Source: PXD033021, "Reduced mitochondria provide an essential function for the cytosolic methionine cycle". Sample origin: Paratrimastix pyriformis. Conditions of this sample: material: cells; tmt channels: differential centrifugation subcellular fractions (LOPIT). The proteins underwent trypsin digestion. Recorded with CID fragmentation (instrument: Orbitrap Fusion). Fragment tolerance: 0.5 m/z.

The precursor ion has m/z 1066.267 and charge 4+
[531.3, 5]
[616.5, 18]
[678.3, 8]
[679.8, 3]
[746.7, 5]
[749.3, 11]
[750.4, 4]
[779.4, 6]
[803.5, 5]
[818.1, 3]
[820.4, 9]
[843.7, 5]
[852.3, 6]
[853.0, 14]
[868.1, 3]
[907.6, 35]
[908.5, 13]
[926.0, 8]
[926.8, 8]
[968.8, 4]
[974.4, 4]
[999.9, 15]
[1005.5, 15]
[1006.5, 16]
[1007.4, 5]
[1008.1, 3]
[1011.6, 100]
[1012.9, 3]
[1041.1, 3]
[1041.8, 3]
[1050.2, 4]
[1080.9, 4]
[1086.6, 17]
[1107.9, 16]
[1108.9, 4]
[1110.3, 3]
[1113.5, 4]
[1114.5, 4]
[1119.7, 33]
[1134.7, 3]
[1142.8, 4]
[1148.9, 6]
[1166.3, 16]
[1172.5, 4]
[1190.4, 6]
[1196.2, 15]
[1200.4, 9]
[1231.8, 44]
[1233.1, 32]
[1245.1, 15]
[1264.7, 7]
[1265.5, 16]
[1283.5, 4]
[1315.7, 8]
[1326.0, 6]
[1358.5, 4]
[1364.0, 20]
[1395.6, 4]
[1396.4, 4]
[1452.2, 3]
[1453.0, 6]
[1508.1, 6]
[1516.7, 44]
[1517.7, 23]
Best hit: [+229.1629]-HDVVVPEGEYHIVFFTDGQETC[+57.0215]NQPGAVSAAFDQLR [0.99]
PTMs: a TMT 6/10/11-plex tag on the N-terminus and carbamidomethylation on C22
Elemental formula: C186[13C]4H282N49[15N]O60S
Theoretical neutral mass: 4261.0378 Da
Explained intensity: 56%
Bonds covered: 16 of 35
Order not shown by the fragments: H1-V5, P6-E7, G8-F14, T16-D17, G18-Q19, T21-N23, G26-A27, D33-R36
Ion assignments: y4+ (531.3); y5+ (678.3); y6+ (749.3); y7+ (820.4); y8+ (907.6); y9+ (1006.5); y11+ (1134.7); y12+ (1231.8); y12++ (616.5); b5+ (779.4); b7+ (1005.5); b14++ (926.0); b15++ (999.9); b17++ (1107.9); b19++ (1200.4); b20++ (1264.7); b23++ (1452.2); b24++ (1516.7); b24+++ (1011.6); y29+++ or b27+++ (1086.6); y6+ isotope (750.4); y8+ isotope (908.5); y9+ isotope (1007.4)